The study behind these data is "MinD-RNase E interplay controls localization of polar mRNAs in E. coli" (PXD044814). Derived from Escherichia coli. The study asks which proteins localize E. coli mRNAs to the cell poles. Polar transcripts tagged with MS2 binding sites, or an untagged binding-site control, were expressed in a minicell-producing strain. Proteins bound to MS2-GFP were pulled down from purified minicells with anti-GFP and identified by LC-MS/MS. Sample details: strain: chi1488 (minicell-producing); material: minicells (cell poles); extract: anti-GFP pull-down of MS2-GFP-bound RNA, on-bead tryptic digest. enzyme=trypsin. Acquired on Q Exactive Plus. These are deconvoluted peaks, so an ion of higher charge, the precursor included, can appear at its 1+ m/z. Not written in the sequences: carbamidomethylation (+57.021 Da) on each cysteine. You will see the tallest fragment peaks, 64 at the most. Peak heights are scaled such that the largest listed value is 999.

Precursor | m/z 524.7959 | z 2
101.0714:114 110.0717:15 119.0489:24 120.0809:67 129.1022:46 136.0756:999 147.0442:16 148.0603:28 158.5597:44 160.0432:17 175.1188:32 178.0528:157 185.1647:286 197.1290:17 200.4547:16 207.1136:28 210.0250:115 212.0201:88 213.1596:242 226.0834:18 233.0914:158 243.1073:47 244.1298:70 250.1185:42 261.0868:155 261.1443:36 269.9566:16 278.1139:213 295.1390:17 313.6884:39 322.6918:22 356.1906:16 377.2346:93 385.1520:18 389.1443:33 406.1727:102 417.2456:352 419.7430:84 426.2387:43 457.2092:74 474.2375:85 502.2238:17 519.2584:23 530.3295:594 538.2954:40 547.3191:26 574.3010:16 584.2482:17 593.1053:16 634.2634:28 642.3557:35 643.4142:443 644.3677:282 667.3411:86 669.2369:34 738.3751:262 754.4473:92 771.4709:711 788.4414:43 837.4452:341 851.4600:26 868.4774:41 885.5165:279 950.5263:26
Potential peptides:
1. YNQLIRIE (0.90)
Monoisotopic mass: 1047.5713 Da | Precursor mass error: +5.7 ppm | Bond coverage: 7 of 7 | Protein's organism: Escherichia coli | Peptide ends: one end was not made by the enzyme
Assigned peaks: 148.0603 (y(1)); 261.1443 (y(2)); 417.2456 (y(3)); 530.3295 (y(4)); 643.4142 (y(5)); 771.4709 (y(6)); 885.5165 (y(7)); 278.1139 (b(2)); 406.1727 (b(3)); 519.2584 (b(4)); 788.4414 (b(6)); 754.4473 (y(6)-NH3); 377.2346 (y(6)-H2O++); 261.0868 (b(2)-NH3); 389.1443 (b(3)-NH3); 250.1185 (a(2)); 243.1073 (int. NQ); 356.1906 (int. NQL); 101.0714 (imm Q); 136.0756 (imm Y)